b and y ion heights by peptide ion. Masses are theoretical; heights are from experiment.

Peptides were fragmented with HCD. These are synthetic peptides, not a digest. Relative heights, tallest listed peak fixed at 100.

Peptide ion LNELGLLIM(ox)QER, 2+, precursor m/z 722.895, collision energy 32
175.119|14.9 <y1>
228.134|66.8 <b2>
304.162|5.6 <y2>
357.177|89.1 <b3>
403.215|1.7 <y6(2+)>
432.220|10.8 <y3>
470.261|6.3 <b4>
527.282|9.4 <b5>
544.810|0.6 <y9(2+)>
579.255|36.1 <y4>
609.332|0.5 <y10(2+)>
640.366|6.6 <b6>
666.353|1.6 <y11(2+)>
692.340|54.7 <y5>
753.451|2.7 <b7>
805.424|57.6 <y6>
918.508|19.0 <y7>
975.529|100.0 <y8>
1088.613|30.3 <y9>
1217.656|15.9 <y10>
1331.699|2.1 <y11>

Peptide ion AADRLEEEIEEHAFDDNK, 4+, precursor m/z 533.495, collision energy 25
143.081|15.0 <b2>
147.113|2.5 <y1>
207.608|0.7 <b4(2+)>
258.108|0.6 <b3>
261.156|17.1 <y2>
264.150|0.5 <b5(2+)>
328.672|6.6 <b6(2+)>
368.825|0.5 <y9(3+)>
376.183|3.6 <y3>
393.193|4.9 <b7(2+)>
406.519|2.5 <y10(3+)>
414.210|2.2 <b4>
423.691|3.4 <y7(2+)>
457.714|4.7 <b8(2+)>
488.212|5.2 <y8(2+)>
491.210|1.6 <y4>
492.548|0.6 <y12(3+)>
514.256|5.9 <b9(2+)>
527.294|4.3 <b5>
552.733|16.8 <y9(2+)>
609.275|25.4 <y10(2+)>
625.290|6.6 <y15(3+)>
638.278|5.0 <y5>
643.299|3.4 <b11(2+)>
656.336|12.1 <b6>
663.633|100.0 <y16(3+)>
673.797|14.8 <y11(2+)>
687.312|67.0 <y17(3+)>
709.315|6.0 <y6>
711.828|0.7 <b12(2+)>
738.318|16.7 <y12(2+)>
785.379|8.9 <b7>
802.839|3.1 <y13(2+)>
846.374|2.1 <y7>
859.381|0.9 <y14(2+)>
914.421|8.7 <b8>
975.417|1.8 <y8>
1104.459|1.5 <y9>

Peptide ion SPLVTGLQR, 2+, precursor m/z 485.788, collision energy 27
175.119|7.3 <y1>
185.092|28.2 <b2>
287.669|1.3 <y5(2+)>
298.176|53.2 <b3>
303.178|3.5 <y2>
337.203|0.8 <y6(2+)>
393.745|3.5 <y7(2+)>
397.245|27.4 <b4>
416.262|3.9 <y3>
442.272|44.3 <y8(2+)>
473.283|32.3 <y4>
498.292|7.0 <b5>
574.331|100.0 <y5>
673.399|52.5 <y6>
786.483|27.1 <y7>
796.456|1.0 <b8>

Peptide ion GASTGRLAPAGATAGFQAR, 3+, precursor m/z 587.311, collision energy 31
129.066|9.4 <b2>
175.119|11.7 <y1>
216.098|3.8 <b3>
246.156|5.2 <y2>
261.145|1.5 <y4(2+)>
325.174|2.6 <y6(2+)>
357.698|3.9 <b8(2+)>
374.215|8.9 <y3>
375.698|3.1 <y7(2+)>
406.225|10.2 <b9(2+)>
411.217|1.3 <y8(2+)>
441.743|7.7 <b10(2+)>
470.254|17.7 <b11(2+)>
505.773|15.2 <b12(2+)>
521.283|17.7 <y4>
523.773|11.7 <y11(2+)>
530.268|3.7 <b6>
556.296|12.0 <b13(2+)>
578.305|100.0 <y5>
620.326|2.5 <b15(2+)>
643.352|4.9 <b7>
649.342|52.0 <y6>
714.389|40.2 <b8>
722.394|6.5 <y15(2+)>
750.389|33.0 <y7>
772.918|6.5 <y16(2+)>
811.442|2.2 <b9>
816.434|14.1 <y17(2+)>
821.426|6.2 <y8>
878.448|16.6 <y9>
882.479|12.4 <b10>
939.501|14.1 <b11>
949.485|5.9 <y10>
1010.538|15.7 <b12>
1046.538|5.3 <y11>

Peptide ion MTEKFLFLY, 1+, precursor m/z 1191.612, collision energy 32
182.081|0.8 <y1>
233.095|12.8 <b2>
295.165|3.0 <y2>
362.138|20.4 <b3>
490.233|29.5 <b4>
637.301|100.0 <b5>
750.385|55.9 <b6>
830.481|4.4 <y6>
897.454|23.7 <b7>
959.524|1.3 <y7>
1010.538|9.4 <b8>

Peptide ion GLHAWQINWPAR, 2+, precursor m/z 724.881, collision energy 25
175.119|4.4 <y1>
308.172|52.3 <b3>
343.209|26.7 <y3>
379.209|37.2 <b4>
529.288|9.7 <y4>
565.288|14.9 <b5>
639.828|100.0 <y10(2+)>
643.331|19.0 <y5>
693.347|15.2 <b6>
696.370|1.7 <y11(2+)>
756.415|19.9 <y6>
806.431|7.1 <b7>
884.474|31.8 <y7>
920.474|12.1 <b8>
1070.553|67.5 <y8>
1106.553|14.7 <b9>
1141.590|63.3 <y9>

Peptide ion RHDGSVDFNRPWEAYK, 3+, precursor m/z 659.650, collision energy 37
147.113|100.0 <y1>
233.611|5.5 <b4(2+)>
310.176|16.7 <y2>
381.213|9.2 <y3>
384.175|13.6 <b7(2+)>
409.194|39.4 <b3>
510.256|5.9 <y4>
553.248|13.9 <b5>
592.781|22.4 <b10(2+)>
605.804|12.5 <y9(2+)>
652.316|12.6 <b6>
734.347|29.0 <b12(2+)>
767.343|51.8 <b7>
784.878|50.4 <y13(2+)>
798.869|91.7 <b13(2+)>
834.387|45.2 <b14(2+)>
915.919|10.7 <b15(2+)>
1028.454|13.2 <b9>

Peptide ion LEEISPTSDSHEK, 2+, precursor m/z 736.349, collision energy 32
147.113|2.4 <y1>
243.134|90.1 <b2>
276.155|3.4 <y2>
372.177|81.7 <b3>
402.180|0.9 <y7(2+)>
413.214|10.8 <y3>
450.707|16.4 <y8(2+)>
485.261|4.4 <b4>
494.223|10.6 <y9(2+)>
500.246|18.8 <y4>
550.765|1.0 <y10(2+)>
572.293|4.3 <b5>
615.273|8.2 <y5>
615.286|8.2 <y11(2+)>
679.807|2.4 <y12(2+)>
702.305|11.6 <y6>
803.353|8.7 <y7>
900.406|100.0 <y8>
987.438|93.2 <y9>
1100.522|25.3 <y10>
1196.543|0.8 <b11>
1229.564|19.8 <y11>
1358.607|2.1 <y12>

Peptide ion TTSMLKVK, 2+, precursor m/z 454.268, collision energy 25
147.113|21.4 <y1>
203.103|37.0 <b2>
246.181|7.6 <y2>
290.135|1.9 <b3>
353.220|9.2 <y6(2+)>
374.276|7.1 <y3>
403.744|15.6 <y7(2+)>
487.360|10.8 <y4>
534.259|1.5 <b5>
618.401|15.9 <y5>
662.354|8.3 <b6>
705.433|100.0 <y6>
806.480|6.6 <y7>

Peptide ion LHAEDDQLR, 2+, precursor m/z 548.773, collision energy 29
175.119|6.5 <y1>
226.119|1.6 <b4(2+)>
251.150|83.6 <b2>
322.187|15.2 <b3>
405.175|1.4 <b7(2+)>
416.262|8.2 <y3>
451.230|1.9 <b4>
492.231|99.2 <y8(2+)>
566.257|4.4 <b5>
646.315|7.7 <y5>
681.284|4.2 <b6>
775.358|19.3 <y6>
846.395|100.0 <y7>
983.454|1.9 <y8>